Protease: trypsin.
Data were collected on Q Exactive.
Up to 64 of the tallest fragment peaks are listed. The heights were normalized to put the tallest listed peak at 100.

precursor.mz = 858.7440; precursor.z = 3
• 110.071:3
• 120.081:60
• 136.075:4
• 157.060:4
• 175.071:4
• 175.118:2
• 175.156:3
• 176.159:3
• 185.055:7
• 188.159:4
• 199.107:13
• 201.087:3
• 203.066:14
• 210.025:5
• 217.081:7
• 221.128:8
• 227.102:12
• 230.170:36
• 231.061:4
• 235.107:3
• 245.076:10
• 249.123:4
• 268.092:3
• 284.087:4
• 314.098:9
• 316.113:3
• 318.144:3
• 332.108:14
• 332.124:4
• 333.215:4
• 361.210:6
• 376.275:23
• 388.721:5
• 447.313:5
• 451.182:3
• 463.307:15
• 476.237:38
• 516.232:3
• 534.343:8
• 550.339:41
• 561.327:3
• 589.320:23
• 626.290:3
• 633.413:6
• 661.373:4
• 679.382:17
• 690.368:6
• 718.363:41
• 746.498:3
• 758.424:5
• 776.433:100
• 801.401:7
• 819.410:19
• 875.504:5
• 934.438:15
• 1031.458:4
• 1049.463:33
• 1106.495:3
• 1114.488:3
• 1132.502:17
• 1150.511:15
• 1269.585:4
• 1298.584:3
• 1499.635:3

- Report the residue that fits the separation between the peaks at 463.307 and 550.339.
  The peaks are 87.032 apart, matching serine (S) with residue mass 87.032.

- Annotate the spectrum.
  y1 (376.275); y2 (463.307); y3 (550.339); y4 (679.382); y5 (776.433); y5^2 (388.721); y6 (875.504); b1 (361.210); b2 (476.237); b3 (589.320); b4 (718.363); b5 (819.410); b6 (934.438); b7 (1049.463); b8 (1150.511); b11 (1499.635); y4-H2O (661.373); y5-H2O (758.424); b5-H2O (801.401); b7-H2O (1031.458); b8-H2O (1132.502); a1 (333.215); a3 (561.327); a4 (690.368); SS-H2O internal (157.060); SS internal (175.071); SD-H2O internal (185.055); PE-CO internal (199.107); EA internal (201.087); SD internal (203.066); TN(deam) internal (217.081); TF-CO internal (221.128); PE internal (227.102); N(deam)D internal (231.061); FS internal (235.107); DE internal (245.076); TF internal (249.123); TN(deam)D-H2O internal (314.098); DEA internal (316.113); TN(deam)D internal (332.108); DTFS internal (451.182); Imm-F (120.081); cleaved tag (230.170)

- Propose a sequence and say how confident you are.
  (tmt)-MDIETN(deam)DTFSDEAVPESSK(tmt) (99%)